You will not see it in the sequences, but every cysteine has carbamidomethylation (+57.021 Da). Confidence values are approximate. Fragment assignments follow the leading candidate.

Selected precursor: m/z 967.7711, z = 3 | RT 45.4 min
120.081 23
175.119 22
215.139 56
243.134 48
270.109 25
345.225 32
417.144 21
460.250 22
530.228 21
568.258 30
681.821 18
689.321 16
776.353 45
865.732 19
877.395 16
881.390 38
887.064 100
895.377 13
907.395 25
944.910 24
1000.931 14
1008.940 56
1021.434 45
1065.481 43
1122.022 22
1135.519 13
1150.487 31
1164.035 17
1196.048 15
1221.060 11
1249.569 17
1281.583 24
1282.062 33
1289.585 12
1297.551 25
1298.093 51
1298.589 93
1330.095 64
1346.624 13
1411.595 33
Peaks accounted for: 175.12 (y1); 345.23 (y3); 460.25 (y4); 689.32 (y6); 776.35 (y7); 907.40 (y8); 1021.43 (y9); 1150.49 (y10); 1297.55 (y11); 1411.60 (y12); 895.38 (y15(2+)); 944.91 (y16(2+)); 1008.94 (y17(2+)); 1065.48 (y18(2+)); 1122.02 (y19(2+)); 1330.10 (y23(2+)); 887.06 (y23(3+)); 243.13 (b2); 1298.09 (y23-64(2+)); 215.14 (a2); 270.11 (internal PGD); 417.14 (internal PGDM[Oxidation]); 530.23 (internal PGDM[Oxidation]L); 120.08 (imm F); 1298.59 (y23-64(2+)+i)
Putative peptide: IEPGDM[Oxidation]LLQVNEINFENMSNDDAVR and a sodium ion in place of a proton (+21.982 Da), position not fixed by the fragments, favoured; alternatively IEP[Oxidation]GDMLLQVNEINFENMSNDDAVR and a sodium ion in place of a proton (+21.982 Da), position not fixed by the fragments, outside chance
The site of the modification is ambiguous.
From protein: Segment polarity protein dishevelled homolog DVL-3 (DVL3, Q92997)
Position in protein: 293-317
Organism: Homo sapiens
Precursor neutral mass: 2900.291 Da

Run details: Sample organism: Homo sapiens. Experimental condition: strain: HEK293; material: immunoprecipitated FLAG-DVL3 gel band from cells; genotype: FLAG-DVL3 overexpression; extract: TiO2 phosphopeptide enrichment; method: nanoLC-MS/MS DDA HCD, 65 min gradient. The proteins were cleaved with trypsin. Fragmentation was carried out by HCD.